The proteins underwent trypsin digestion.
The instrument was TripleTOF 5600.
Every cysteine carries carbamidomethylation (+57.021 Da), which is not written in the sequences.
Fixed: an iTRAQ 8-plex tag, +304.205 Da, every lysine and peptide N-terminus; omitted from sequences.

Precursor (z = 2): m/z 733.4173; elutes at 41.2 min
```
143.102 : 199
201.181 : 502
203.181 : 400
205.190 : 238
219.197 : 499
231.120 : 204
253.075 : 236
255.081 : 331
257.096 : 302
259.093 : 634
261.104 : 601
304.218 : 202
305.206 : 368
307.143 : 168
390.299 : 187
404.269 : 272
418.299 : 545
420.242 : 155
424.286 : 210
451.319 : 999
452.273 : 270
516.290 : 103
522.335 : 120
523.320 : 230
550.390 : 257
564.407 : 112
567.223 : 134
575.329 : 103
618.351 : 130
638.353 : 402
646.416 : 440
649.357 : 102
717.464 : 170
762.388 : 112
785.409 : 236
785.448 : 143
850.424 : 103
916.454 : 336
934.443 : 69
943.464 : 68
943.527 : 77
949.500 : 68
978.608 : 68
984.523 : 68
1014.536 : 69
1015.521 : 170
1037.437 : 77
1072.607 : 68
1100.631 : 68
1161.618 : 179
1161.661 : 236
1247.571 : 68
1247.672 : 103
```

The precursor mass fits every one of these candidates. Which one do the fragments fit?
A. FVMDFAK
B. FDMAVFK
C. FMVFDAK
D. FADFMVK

The peptide is FADFMVK (D).

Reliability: very high
Annotated peaks:
424.286 → a1
451.319 → y1
452.273 → b1
523.320 → b2
550.390 → y2
638.353 → b3
785.409 → b4
916.454 → b5
943.527 → y5
1015.521 → b6